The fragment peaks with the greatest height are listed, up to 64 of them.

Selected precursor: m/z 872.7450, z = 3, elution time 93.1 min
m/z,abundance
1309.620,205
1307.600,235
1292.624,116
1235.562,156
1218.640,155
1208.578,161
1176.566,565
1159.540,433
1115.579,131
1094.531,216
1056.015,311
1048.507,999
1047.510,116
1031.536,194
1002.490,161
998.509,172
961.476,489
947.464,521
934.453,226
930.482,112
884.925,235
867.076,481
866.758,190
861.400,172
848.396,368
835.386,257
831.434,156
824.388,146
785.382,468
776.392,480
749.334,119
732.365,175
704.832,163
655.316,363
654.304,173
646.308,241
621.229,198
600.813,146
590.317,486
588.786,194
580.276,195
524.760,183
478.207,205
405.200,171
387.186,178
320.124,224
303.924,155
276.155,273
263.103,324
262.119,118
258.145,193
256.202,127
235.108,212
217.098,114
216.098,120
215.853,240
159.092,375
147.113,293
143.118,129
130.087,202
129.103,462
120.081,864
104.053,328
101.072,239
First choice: FDGWDKVVFNTMQSGQWGKEEK
Confidence: very strong, 99%
Could also be: -
Elemental formula: C118H170N30O36S; Theoretical neutral mass: 2615.2115 Da; Precursor mass error: +0.6 ppm; Share of listed intensity explained: 83%; From protein: Galectin-4 (Lgals4, Q8K419); Protein positions: 68-89
Identified fragments:
  147.11 y1
  276.16 y2
  405.20 y3
  590.32 y5
  776.39 y6
  961.48 y8
  1048.51 y9
  524.76 y9++
  1176.57 y10
  588.79 y10++
  1307.60 y11
  654.30 y11++
  704.83 y12++
  835.39 y14++
  884.93 y15++
  934.45 y16++
  998.51 y17++
  1056.02 y18++
  785.38 y20+++
  263.10 b2
  320.12 b3
  621.23 b5
  749.33 b6
  848.40 b7
  947.46 b8
  1094.53 b9
  1208.58 b10
  1309.62 b11
  655.32 b11++
  1235.56 b21++
  129.10 y1-H2O
  130.09 y1-NH3
  258.15 y2-H2O
  387.19 y3-H2O
  1159.54 y10-NH3
  580.28 y10-NH3++
  1047.51 y18-NH3++
  646.31 b11-H2O++
  235.11 a2
  867.08 p-NH3+++
  216.10 int(NT)
  262.12 int(FN)
  101.07 imm. Q
  104.05 imm. M
  120.08 imm. F
  159.09 imm. W

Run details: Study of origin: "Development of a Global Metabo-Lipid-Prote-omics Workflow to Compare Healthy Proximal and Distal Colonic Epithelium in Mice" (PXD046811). organism=Mus musculus. Experimental condition: genotype: wild type; health: healthy. Proteins were proteolysed with trypsin. The peptide ions were fragmented by HCD; the mass spectrometer was Q Exactive HF-X.